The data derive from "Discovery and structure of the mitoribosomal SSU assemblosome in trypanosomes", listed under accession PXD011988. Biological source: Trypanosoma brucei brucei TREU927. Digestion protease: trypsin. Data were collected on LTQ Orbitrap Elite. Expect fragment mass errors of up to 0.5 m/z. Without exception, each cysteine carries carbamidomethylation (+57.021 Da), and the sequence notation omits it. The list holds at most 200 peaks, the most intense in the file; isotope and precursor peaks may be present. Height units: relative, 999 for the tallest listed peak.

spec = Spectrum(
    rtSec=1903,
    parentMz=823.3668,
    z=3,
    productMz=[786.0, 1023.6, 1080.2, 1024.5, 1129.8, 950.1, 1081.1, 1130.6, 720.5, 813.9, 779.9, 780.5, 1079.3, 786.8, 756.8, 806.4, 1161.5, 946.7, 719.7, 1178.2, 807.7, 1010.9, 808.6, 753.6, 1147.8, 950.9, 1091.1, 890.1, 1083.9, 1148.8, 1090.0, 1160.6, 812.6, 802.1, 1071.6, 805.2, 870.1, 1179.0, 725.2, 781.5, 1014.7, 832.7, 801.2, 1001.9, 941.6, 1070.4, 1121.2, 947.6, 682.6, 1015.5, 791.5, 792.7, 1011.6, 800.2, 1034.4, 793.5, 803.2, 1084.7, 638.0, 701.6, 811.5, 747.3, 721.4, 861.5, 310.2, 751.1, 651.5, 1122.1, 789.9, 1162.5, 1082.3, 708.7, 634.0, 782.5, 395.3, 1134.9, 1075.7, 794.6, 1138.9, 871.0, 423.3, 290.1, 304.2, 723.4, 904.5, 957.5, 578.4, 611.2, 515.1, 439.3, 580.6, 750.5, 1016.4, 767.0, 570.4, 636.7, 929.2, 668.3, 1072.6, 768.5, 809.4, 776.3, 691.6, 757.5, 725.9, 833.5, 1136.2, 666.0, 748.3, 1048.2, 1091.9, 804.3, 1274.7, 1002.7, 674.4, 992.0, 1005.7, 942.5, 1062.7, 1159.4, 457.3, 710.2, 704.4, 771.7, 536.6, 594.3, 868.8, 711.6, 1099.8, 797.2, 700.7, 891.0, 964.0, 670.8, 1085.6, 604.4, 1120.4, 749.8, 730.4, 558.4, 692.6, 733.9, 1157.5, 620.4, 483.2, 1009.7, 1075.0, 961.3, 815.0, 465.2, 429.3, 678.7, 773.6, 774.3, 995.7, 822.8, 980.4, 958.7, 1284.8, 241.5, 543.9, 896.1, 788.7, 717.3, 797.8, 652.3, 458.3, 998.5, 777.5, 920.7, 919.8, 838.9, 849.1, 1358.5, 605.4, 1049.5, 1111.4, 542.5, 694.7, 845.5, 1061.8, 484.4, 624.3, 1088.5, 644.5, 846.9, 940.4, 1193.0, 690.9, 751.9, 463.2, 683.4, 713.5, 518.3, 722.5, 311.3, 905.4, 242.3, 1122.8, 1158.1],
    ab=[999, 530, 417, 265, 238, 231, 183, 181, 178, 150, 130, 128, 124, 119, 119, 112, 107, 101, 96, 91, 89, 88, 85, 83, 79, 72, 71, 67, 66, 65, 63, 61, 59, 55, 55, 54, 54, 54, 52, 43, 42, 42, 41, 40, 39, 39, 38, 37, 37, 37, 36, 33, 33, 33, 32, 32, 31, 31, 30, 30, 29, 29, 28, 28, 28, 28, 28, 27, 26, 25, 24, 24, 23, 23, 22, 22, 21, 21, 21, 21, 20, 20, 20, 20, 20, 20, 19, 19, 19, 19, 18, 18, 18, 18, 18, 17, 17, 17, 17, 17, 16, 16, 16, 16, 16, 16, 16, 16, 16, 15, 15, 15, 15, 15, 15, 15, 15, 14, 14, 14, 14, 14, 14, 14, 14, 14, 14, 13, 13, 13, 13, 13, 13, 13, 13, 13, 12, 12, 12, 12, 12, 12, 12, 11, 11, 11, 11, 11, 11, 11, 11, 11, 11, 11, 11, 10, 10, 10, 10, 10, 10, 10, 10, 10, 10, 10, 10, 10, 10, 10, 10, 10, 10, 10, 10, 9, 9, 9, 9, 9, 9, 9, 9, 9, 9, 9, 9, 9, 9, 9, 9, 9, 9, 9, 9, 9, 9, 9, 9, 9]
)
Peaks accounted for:
786.0: y19^3
1023.6: y16^2
1080.2: y17^2
1129.8: y18^2
950.1: y15^2
720.5: y17^3
779.9: y19-18^3
1178.2: y19^2
753.6: y18^3
1090.0: b18^2
310.2: b3
789.9: y13^2
423.3: b4
290.1: y2
Best candidate: IPVIFCCENNHYGMGTREDR
Reliability: very strong, 99%
Theoretical neutral mass: 2467.0831 Da; Precursor mass error: -1.8 ppm; Intensity explained: 36%; Cleavages seen: 7 of 19; Taxon: Trypanosoma brucei; Observed mass: 2467.079 Da